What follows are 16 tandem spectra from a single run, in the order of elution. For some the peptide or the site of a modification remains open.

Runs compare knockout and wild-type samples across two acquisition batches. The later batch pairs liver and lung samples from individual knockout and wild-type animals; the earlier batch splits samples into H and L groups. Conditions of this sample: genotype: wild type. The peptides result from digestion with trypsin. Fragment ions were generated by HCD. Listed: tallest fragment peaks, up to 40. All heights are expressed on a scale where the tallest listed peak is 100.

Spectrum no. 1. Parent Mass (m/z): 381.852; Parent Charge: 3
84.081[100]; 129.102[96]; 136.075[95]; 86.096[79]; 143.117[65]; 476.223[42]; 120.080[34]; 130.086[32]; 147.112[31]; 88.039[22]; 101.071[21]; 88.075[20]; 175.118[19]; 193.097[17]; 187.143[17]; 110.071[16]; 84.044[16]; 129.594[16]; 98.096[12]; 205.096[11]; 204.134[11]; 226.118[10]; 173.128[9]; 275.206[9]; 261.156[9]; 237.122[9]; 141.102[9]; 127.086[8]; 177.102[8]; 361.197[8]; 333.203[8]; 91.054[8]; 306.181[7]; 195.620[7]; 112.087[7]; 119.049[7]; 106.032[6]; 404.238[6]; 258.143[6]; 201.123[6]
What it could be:
1) [Carbamidomethyl]-RFDYDDKK, probability 65%
Measured neutral mass: 1142.534 Da
Peak identities: [(84.081, "immonium K-NH3"), (129.102, "y_1-H2O"), (136.075, "immonium Y"), (476.223, "b_3"), (120.080, "immonium F"), (130.086, "y_1-NH3"), (147.112, "y_1"), (88.039, "immonium D"), (129.594, "y_2-NH3++"), (275.206, "y_2"), (361.197, "b_2"), (333.203, "a_2"), (195.620, "y_3++"), (112.087, "immonium R-NH3")]

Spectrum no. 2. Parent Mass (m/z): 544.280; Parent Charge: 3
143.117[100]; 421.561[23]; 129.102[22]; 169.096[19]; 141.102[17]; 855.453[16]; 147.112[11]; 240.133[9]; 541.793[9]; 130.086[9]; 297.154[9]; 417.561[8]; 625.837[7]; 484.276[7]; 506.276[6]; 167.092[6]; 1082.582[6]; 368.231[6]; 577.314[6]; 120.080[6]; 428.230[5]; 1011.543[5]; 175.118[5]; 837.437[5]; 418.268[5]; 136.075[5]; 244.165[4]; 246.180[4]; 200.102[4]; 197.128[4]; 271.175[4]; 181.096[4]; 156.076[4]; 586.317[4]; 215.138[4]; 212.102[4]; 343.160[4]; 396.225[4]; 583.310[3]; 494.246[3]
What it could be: unknown
Measured neutral mass: 1629.818 Da

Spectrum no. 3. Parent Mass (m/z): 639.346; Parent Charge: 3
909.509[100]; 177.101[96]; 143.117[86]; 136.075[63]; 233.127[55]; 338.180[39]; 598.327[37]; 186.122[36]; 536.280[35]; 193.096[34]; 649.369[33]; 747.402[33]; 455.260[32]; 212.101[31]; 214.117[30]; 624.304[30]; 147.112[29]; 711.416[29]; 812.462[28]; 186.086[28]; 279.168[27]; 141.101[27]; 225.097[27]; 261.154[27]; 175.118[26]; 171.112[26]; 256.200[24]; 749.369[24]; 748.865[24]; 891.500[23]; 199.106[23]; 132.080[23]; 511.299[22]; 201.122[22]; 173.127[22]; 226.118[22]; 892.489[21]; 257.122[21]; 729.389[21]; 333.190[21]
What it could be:
1) [Carbamidomethyl]-FKVDLSPYPTISHINK, probability 70%
Measured neutral mass: 1915.016 Da
Peak identities: [(909.509, "y_8"), (177.101, "a_1"), (136.075, "immonium Y"), (338.180, "internal ISH"), (598.327, "y_5"), (536.280, "internal PTISH"), (747.402, "b_6"), (455.260, "y_8++"), (147.112, "y_1"), (711.416, "y_6"), (812.462, "y_7"), (225.097, "internal SH"), (261.154, "y_2"), (171.112, "internal PT-CO"), (891.500, "y_8-H2O"), (199.106, "internal PT"), (511.299, "y_4"), (201.122, "internal LS"), (173.127, "internal LS-CO"), (892.489, "y_8-NH3"), (729.389, "b_6-H2O"), (333.190, "b_2")]

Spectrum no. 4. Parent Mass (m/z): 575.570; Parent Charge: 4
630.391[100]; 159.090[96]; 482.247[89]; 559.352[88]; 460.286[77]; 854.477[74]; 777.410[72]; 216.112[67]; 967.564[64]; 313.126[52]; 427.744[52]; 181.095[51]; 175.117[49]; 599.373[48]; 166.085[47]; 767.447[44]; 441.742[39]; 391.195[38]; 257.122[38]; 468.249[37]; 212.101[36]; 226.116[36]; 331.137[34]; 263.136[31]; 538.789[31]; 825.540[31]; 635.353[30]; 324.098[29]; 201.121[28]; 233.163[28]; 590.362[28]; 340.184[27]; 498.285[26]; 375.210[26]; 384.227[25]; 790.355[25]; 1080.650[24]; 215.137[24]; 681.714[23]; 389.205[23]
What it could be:
1) [Carbamidomethyl]-AQPIRWSHWILSHAVALTR, probability 65%
Measured neutral mass: 2298.251 Da
Peak identities: [(630.391, "y_6"), (159.090, "immonium W"), (559.352, "y_5"), (460.286, "y_4"), (854.477, "y_8"), (777.410, "internal PIRWSH"), (967.564, "y_9"), (427.744, "y_8++"), (175.117, "y_1"), (767.447, "y_7"), (257.122, "b_2"), (226.116, "internal QP"), (201.121, "internal LS"), (384.227, "y_7++"), (1080.650, "y_10"), (215.137, "internal LT"), (681.714, "y_17+++")]

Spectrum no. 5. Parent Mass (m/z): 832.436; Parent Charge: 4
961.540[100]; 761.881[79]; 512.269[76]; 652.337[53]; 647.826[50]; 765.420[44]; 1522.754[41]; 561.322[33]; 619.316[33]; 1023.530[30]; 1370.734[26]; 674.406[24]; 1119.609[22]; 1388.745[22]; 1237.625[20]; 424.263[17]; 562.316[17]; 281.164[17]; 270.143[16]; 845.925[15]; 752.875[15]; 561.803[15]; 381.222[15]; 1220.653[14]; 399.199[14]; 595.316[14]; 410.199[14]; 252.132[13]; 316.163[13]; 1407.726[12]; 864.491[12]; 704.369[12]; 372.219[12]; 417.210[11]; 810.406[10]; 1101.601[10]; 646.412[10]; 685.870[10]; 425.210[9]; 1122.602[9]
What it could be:
1) [Carbamidomethyl]-RPIHLSFDVDGLDPAFTPATGTPVLGGLSYR, probability 70%
Measured neutral mass: 3325.715 Da
Peak identities: [(961.540, "y_9"), (761.881, "b_13++"), (512.269, "b_8++"), (652.337, "y_6"), (647.826, "b_11++"), (765.420, "y_7"), (1522.754, "b_13"), (561.322, "b_4"), (619.316, "b_10++"), (1023.530, "b_8"), (1370.734, "y_14-H2O"), (674.406, "b_5"), (1119.609, "y_11"), (1388.745, "y_14"), (1237.625, "b_10"), (424.263, "b_3"), (281.164, "b_4++"), (270.143, "internal TPA"), (845.925, "b_15++"), (752.875, "b_13-H2O++"), (561.803, "b_9++"), (381.222, "b_6++"), (1220.653, "y_12"), (595.316, "y_5"), (252.132, "internal TPA-H2O"), (316.163, "internal PAF"), (1407.726, "b_12"), (864.491, "y_8"), (704.369, "b_12++"), (372.219, "b_6-H2O++"), (417.210, "internal PAFT"), (810.406, "b_14++"), (1101.601, "y_11-H2O"), (646.412, "a_5"), (685.870, "y_14-H2O++"), (425.210, "y_3"), (1122.602, "b_9")]

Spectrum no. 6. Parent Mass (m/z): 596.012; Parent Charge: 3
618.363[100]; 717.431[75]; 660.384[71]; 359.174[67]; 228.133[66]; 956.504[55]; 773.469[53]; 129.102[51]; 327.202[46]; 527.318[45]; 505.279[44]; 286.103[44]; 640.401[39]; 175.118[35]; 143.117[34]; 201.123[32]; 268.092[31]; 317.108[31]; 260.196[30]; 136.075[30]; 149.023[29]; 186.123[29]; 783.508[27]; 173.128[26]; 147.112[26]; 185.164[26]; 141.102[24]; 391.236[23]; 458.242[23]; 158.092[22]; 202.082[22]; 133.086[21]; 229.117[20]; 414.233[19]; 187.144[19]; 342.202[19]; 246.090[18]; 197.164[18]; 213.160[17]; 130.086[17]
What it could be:
1) [Carbamidomethyl]-KLDILSNDLVINMLK, probability 85%
Measured neutral mass: 1785.014 Da
Peak identities: [(618.363, "y_5"), (717.431, "y_6"), (359.174, "internal INM"), (956.504, "b_8"), (129.102, "y_1-H2O"), (327.202, "internal VIN"), (527.318, "b_4"), (505.279, "y_4"), (640.401, "b_5"), (317.108, "internal SND"), (260.196, "y_2"), (186.123, "b_1"), (147.112, "y_1"), (141.102, "b_2-H2O++"), (391.236, "y_3"), (458.242, "internal VINM"), (414.233, "b_3"), (342.202, "internal LDI"), (130.086, "y_1-NH3")]

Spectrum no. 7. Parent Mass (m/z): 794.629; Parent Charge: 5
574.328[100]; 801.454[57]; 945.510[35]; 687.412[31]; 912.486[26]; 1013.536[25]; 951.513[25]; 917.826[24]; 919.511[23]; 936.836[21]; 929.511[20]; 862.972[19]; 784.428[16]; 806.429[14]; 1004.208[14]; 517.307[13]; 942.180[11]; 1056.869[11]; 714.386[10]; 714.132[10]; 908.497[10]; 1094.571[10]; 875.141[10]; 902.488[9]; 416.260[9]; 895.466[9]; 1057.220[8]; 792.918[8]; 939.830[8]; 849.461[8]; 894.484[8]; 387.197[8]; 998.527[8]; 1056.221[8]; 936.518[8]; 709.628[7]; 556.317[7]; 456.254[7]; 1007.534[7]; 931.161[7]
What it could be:
1) ETRPGSGQPVRFSVLLLHGIRFSSETWQNLGTLQR picked at isotope +2, probability 90%
Measured neutral mass: 3968.109 Da (M+2 peak)
Peak identities: [(574.328, "y_5"), (801.454, "y_7"), (687.412, "y_6"), (912.486, "y_8-NH3"), (1013.536, "b_27+++"), (951.513, "b_26+++"), (917.826, "b_25+++"), (919.511, "b_17++"), (929.511, "y_8"), (862.972, "b_16++"), (784.428, "y_7-NH3"), (806.429, "b_15++"), (517.307, "y_4"), (416.260, "y_3"), (387.197, "b_3"), (1056.221, "b_28+++"), (556.317, "y_5-H2O"), (456.254, "y_8-H2O++")]

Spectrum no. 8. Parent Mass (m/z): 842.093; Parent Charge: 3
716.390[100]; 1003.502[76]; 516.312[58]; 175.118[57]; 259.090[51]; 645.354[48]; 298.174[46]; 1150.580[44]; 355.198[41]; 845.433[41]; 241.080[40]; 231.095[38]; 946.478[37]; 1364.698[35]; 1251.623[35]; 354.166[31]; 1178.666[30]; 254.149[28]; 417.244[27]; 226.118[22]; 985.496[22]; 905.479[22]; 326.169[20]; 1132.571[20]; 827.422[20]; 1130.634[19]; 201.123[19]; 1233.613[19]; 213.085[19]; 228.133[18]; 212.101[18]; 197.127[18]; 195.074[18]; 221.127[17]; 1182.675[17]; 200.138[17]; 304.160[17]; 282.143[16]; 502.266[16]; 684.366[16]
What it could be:
1) GEGGPPGAAGPAGGSGPAGPPGPQGVKGER picked at isotope +1, probability 45%
Measured neutral mass: 2523.257 Da (M+1 peak)
Peak identities: [(175.118, "y_1"), (1233.613, "y_29++"), (304.160, "y_2")]

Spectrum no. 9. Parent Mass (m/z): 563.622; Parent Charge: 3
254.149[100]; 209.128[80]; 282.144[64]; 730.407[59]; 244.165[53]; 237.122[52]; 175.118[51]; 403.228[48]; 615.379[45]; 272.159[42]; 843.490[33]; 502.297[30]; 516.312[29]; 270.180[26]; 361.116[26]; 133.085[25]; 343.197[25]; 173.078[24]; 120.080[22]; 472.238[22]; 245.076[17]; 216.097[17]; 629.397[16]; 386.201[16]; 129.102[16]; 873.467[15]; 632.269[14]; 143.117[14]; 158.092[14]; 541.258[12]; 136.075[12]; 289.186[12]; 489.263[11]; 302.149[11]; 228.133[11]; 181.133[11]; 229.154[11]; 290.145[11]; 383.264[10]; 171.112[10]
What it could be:
1) [Carbamidomethyl]-TIAEC[Carbamidomethyl]LADELINAAK, probability 75%
Measured neutral mass: 1687.844 Da
Peak identities: [(254.149, "b_2-H2O"), (244.165, "a_2"), (403.228, "y_4"), (272.159, "b_2"), (516.312, "y_5"), (361.116, "internal AEC[Carbamidomethyl]"), (343.197, "b_3"), (472.238, "b_4"), (629.397, "y_6"), (386.201, "y_4-NH3"), (129.102, "y_1-H2O"), (873.467, "y_8"), (632.269, "b_5"), (289.186, "y_3")]

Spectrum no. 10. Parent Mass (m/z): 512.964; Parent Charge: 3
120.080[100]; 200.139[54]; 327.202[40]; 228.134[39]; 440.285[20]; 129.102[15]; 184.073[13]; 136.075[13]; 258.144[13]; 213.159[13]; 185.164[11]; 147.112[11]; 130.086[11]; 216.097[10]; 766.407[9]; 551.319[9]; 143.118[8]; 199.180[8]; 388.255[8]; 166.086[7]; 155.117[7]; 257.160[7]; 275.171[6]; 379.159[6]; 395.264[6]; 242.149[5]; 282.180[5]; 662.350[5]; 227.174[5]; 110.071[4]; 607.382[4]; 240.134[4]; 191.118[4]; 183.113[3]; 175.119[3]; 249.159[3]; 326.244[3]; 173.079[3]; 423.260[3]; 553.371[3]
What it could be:
1) [Carbamidomethyl]-GLVLIAFSQYLQK, probability 75%
Measured neutral mass: 1535.870 Da
Peak identities: [(120.080, "immonium F"), (200.139, "a_2"), (327.202, "b_3"), (228.134, "b_2"), (440.285, "b_4"), (129.102, "y_1-H2O"), (136.075, "immonium Y"), (258.144, "y_2-NH3"), (213.159, "internal LV"), (185.164, "internal LV-CO"), (147.112, "y_1"), (130.086, "y_1-NH3"), (216.097, "internal SQ"), (766.407, "y_6"), (551.319, "y_4"), (199.180, "internal LI-CO"), (388.255, "y_3"), (257.160, "y_2-H2O"), (275.171, "y_2"), (379.159, "internal SQY"), (242.149, "internal LQ"), (662.350, "y_5-NH3"), (227.174, "internal LI"), (326.244, "internal LVL"), (553.371, "b_5")]

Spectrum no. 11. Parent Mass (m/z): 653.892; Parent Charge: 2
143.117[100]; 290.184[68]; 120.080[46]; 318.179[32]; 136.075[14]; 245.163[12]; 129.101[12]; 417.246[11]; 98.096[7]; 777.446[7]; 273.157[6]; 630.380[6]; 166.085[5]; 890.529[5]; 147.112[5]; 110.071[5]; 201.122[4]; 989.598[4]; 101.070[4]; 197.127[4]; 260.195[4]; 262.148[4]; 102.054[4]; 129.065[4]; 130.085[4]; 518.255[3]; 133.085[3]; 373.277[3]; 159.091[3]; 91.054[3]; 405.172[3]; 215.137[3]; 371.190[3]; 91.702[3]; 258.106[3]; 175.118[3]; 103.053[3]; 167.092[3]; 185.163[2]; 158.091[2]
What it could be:
1) [Carbamidomethyl]-LFVLFGAEILK, probability 70%
Measured neutral mass: 1305.769 Da
Peak identities: [(143.117, "a_1"), (290.184, "a_2"), (120.080, "immonium F"), (318.179, "b_2"), (129.101, "y_1-H2O"), (417.246, "b_3"), (777.446, "y_7"), (630.380, "y_6"), (890.529, "y_8"), (147.112, "y_1"), (989.598, "y_9"), (101.070, "internal GA-CO"), (260.195, "y_2"), (102.054, "immonium E"), (129.065, "internal GA"), (130.085, "y_1-NH3"), (373.277, "y_3"), (405.172, "internal FGAE"), (371.190, "internal GAEI"), (258.106, "internal GAE")]

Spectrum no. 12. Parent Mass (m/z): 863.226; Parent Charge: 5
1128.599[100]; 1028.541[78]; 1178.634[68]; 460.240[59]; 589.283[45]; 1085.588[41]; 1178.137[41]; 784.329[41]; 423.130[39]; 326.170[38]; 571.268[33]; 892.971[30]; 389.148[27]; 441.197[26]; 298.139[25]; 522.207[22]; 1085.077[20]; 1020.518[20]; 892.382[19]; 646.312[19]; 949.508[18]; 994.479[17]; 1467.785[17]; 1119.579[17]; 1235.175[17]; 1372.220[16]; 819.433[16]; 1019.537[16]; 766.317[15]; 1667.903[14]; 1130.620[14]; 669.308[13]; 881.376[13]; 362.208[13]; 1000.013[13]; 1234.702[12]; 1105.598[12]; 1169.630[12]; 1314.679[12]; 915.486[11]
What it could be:
1) YVVC[Carbamidomethyl]FDPLDGSSNIDC[Carbamidomethyl]LASIGTIFAIYRKTTEDEPSEK picked at isotope +1, probability 50%
2) YVVC[Carbamidomethyl]FDPLDGSSN[Deamidated]IDC[Carbamidomethyl]LASIGTIFAIYRKTTEDEPSEK, probability 5%
Measured neutral mass: 4311.094 Da (M+1 peak)
Peak identities under the best match: [(460.240, "y_4"), (589.283, "y_5"), (784.329, "b_6"), (423.130, "internal C[Carbamidomethyl]FD"), (326.170, "internal DPL"), (571.268, "y_5-H2O"), (389.148, "internal IDC[Carbamidomethyl]"), (441.197, "internal DPLD"), (994.479, "b_8"), (766.317, "b_6-H2O"), (669.308, "b_5"), (881.376, "b_7"), (362.208, "b_3")]

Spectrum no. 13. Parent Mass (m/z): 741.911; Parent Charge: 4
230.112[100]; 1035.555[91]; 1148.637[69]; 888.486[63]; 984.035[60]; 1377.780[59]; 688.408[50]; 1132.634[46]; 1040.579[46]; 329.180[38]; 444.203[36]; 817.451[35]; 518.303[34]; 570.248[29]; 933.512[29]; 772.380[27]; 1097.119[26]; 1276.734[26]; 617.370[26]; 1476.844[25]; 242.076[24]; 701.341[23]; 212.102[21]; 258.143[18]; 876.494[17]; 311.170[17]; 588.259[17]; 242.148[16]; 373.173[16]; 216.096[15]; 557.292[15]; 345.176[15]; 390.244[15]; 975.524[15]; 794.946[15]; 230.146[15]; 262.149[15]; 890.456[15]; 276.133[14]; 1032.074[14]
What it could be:
1) [Carbamidomethyl]-TAVDSGIALLTNFQVTKLFAEAVQKSR, probability 70%
Measured neutral mass: 2963.615 Da
Peak identities: [(230.112, "b_2"), (1035.555, "y_9"), (1148.637, "y_10"), (888.486, "y_8"), (984.035, "y_17++"), (1377.780, "y_12"), (688.408, "y_6"), (1132.634, "y_20++"), (1040.579, "y_18++"), (329.180, "b_3"), (444.203, "b_4"), (817.451, "y_7"), (518.303, "y_4"), (570.248, "b_6-H2O"), (933.512, "y_16++"), (772.380, "b_8"), (1097.119, "y_19++"), (1276.734, "y_11"), (617.370, "y_5"), (1476.844, "y_13"), (701.341, "b_7"), (212.102, "b_2-H2O"), (258.143, "internal SGI"), (876.494, "y_15++"), (311.170, "b_3-H2O"), (588.259, "b_6"), (242.148, "internal GIA"), (373.173, "internal AVDS"), (216.096, "internal TN"), (390.244, "y_3"), (975.524, "y_17-NH3++"), (262.149, "y_2"), (276.133, "internal FQ")]

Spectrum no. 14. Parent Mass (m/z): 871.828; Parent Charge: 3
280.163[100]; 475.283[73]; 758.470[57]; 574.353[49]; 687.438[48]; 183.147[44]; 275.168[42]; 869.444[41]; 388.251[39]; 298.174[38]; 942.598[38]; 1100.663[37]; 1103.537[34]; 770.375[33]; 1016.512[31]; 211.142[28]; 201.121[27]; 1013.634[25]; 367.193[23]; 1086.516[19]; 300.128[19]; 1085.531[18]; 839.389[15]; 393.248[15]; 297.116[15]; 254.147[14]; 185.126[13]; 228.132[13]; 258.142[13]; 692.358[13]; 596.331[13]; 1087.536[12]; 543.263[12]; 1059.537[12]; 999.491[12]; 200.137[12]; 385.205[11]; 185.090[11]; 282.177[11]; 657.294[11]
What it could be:
1) [Carbamidomethyl]-NQDKNIVFSPLSISAALALVSLGAK, probability 65%
Measured neutral mass: 2612.462 Da
Peak identities: [(280.163, "internal SPL-H2O"), (475.283, "y_5"), (758.470, "y_8"), (574.353, "y_6"), (687.438, "y_7"), (183.147, "internal PL-CO"), (275.168, "y_3"), (869.444, "b_7"), (388.251, "y_4"), (298.174, "internal SPL"), (942.598, "y_10"), (1100.663, "y_12"), (1103.537, "b_9"), (770.375, "b_6"), (1016.512, "b_8"), (211.142, "internal PL"), (201.121, "y_2-NH3"), (1013.634, "y_11"), (1086.516, "b_9-NH3"), (300.128, "b_2"), (1085.531, "b_9-H2O"), (185.126, "internal AL"), (228.132, "internal NI"), (258.142, "y_3-NH3"), (692.358, "b_12-NH3++"), (543.263, "b_9-H2O++"), (999.491, "b_8-NH3"), (200.137, "y_2-H2O"), (385.205, "internal SPLS"), (185.090, "internal SP"), (657.294, "b_5")]

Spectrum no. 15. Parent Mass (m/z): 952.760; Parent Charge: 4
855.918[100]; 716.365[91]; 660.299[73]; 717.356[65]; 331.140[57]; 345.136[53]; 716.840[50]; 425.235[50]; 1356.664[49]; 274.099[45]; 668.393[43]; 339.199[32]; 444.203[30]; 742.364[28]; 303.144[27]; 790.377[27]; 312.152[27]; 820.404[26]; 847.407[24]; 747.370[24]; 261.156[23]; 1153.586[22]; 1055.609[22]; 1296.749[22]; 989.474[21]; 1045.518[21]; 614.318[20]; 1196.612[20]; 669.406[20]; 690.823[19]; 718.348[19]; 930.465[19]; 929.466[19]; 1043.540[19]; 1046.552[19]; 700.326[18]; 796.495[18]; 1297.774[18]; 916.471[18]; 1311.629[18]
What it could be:
1) [Carbamidomethyl]-SEAVAQVFVHGESLQAFLIAVVVPDVESLPSWAQK, probability 30%
Measured neutral mass: 3807.011 Da
Peak identities: [(855.918, "b_16++"), (716.365, "y_6"), (345.136, "b_3"), (1356.664, "y_12"), (274.099, "b_2"), (444.203, "b_4"), (742.364, "b_7"), (312.152, "internal VPD"), (820.404, "b_15++"), (847.407, "b_16-NH3++"), (747.370, "b_14-H2O++"), (261.156, "internal FL"), (1045.518, "y_9"), (690.823, "b_13-H2O++"), (916.471, "y_8"), (1311.629, "b_12")]

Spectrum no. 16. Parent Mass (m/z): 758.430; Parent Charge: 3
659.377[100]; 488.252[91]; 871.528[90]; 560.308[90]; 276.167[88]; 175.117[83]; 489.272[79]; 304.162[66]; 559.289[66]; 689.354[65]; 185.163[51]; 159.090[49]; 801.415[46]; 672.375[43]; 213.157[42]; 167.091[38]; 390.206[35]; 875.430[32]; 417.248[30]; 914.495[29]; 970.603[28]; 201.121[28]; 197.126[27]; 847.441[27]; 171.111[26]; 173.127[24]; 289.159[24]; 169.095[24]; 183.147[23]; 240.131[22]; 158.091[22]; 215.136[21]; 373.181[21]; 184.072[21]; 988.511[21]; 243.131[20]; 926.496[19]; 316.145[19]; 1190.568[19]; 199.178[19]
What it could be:
1) [Carbamidomethyl]-VFITNGWLSDLVIVVAVTNR, probability 70%
Measured neutral mass: 2272.268 Da
Peak identities: [(659.377, "y_6"), (871.528, "y_8"), (560.308, "y_5"), (276.167, "a_2"), (175.117, "y_1"), (489.272, "y_4"), (304.162, "b_2"), (689.354, "b_6"), (185.163, "internal LV-CO"), (159.090, "immonium W"), (213.157, "internal LV"), (390.206, "y_3"), (875.430, "b_7"), (417.248, "b_3"), (970.603, "y_9"), (201.121, "internal LS"), (197.126, "internal IT-H2O"), (847.441, "a_7"), (171.111, "internal VA"), (173.127, "internal LS-CO"), (289.159, "y_2"), (158.091, "y_1-NH3"), (215.136, "internal IT"), (373.181, "y_3-NH3"), (988.511, "b_8"), (316.145, "internal LSD"), (1190.568, "b_10")]